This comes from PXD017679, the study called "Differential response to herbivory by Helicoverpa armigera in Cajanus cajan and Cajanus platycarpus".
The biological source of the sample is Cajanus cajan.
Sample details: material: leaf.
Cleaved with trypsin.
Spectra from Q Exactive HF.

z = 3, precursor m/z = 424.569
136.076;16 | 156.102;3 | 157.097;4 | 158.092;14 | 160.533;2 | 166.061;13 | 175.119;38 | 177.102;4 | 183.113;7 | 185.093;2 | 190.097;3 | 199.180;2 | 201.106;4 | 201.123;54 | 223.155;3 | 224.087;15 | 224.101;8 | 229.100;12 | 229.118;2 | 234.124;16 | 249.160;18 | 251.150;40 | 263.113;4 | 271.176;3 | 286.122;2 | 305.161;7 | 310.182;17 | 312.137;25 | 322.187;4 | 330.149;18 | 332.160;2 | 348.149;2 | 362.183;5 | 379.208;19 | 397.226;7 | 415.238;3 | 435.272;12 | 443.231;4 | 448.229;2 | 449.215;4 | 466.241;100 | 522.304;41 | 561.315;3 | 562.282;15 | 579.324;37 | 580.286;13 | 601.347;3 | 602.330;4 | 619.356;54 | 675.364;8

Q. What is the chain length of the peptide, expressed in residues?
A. It has 11 residues.

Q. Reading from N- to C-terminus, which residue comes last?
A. Arginine [R].

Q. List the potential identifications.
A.
#1 IHPMTIISGFR | 99%

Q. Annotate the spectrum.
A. [(158.092, "y1-NH3"), (175.119, "y1"), (183.113, "internal IS-H2O"), (201.106, "internal PM-CO"), (201.123, "internal IS"), (223.155, "a2"), (229.100, "internal PM"), (251.150, "b2"), (305.161, "y2-NH3"), (312.137, "internal PMT-H2O"), (322.187, "y2"), (330.149, "internal PMT"), (362.183, "y3-NH3"), (379.208, "y3"), (443.231, "internal PMTI"), (448.229, "y4-H2O"), (449.215, "y4-NH3"), (466.241, "y4"), (561.315, "y5-H2O"), (562.282, "b5-H2O"), (579.324, "y5"), (580.286, "b5"), (675.364, "b6-H2O")]

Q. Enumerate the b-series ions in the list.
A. b2 and b5.

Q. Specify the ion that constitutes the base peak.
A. m/z: 466.241 | Ion: y4 | Description: the last 4 residues (SGFR), charge 1+